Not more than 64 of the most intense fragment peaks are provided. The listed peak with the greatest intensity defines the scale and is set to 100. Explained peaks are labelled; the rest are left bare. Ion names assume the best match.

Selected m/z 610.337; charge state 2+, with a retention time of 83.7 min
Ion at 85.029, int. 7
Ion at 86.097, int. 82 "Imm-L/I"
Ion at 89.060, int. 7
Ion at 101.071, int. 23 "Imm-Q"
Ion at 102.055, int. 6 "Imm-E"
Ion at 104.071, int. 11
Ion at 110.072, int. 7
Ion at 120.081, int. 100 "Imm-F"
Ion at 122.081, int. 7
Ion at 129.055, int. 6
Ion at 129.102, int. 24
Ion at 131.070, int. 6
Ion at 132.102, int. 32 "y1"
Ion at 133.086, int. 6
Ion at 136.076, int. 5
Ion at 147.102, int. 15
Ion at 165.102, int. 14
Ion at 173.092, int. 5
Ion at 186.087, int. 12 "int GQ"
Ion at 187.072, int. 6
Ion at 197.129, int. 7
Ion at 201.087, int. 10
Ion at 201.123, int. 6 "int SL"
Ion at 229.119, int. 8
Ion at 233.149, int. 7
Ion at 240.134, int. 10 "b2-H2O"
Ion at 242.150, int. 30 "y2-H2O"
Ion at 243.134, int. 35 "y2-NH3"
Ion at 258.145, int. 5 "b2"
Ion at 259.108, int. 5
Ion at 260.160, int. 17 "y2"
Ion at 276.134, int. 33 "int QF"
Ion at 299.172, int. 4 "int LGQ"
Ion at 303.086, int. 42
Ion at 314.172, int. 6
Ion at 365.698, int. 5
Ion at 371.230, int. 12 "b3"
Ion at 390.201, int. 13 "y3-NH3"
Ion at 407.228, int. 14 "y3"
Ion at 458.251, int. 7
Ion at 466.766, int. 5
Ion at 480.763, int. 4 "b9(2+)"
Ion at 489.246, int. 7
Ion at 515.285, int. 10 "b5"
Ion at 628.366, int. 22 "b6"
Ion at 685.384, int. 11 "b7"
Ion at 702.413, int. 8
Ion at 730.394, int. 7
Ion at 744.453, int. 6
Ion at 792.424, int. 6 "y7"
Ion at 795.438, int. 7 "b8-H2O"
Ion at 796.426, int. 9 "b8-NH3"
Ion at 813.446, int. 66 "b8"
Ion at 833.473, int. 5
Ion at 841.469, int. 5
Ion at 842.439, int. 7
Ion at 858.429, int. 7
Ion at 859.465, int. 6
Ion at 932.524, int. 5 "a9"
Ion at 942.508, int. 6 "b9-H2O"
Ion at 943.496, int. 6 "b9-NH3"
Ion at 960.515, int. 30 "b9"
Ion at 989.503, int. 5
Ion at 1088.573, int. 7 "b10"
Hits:
1. KELGSLGQFQL, probability 99%
Chemical formula: C55H90N14O17
Intensity explained: 68%
Bonds covered: 9 of 10
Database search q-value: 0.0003
Organism: Homo sapiens

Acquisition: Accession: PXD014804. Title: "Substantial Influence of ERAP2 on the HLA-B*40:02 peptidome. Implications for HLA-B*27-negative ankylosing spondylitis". The material is from Homo sapiens. The study asks how the aminopeptidase ERAP2 shapes the peptide repertoire presented by HLA-B*40:02, an MHC class I allele linked to ankylosing spondylitis. HLA-B*40:02-bound peptides from wild-type and CRISPR ERAP2-knockout C1R-B*40:02 transfectant cells were compared by label-free quantitative LC-MS/MS, with three independent preparations per cell line. Recorded for this sample: strain: HMy2.C1R transfected with HLA-B*40:02; material: B lymphoblastoid cells; extract: HLA class I-bound peptides (W6/32 immunoaffinity, acid elution). The peptides were not produced by a protease digestion step. MS instrument: Q Exactive | fragmentation: HCD.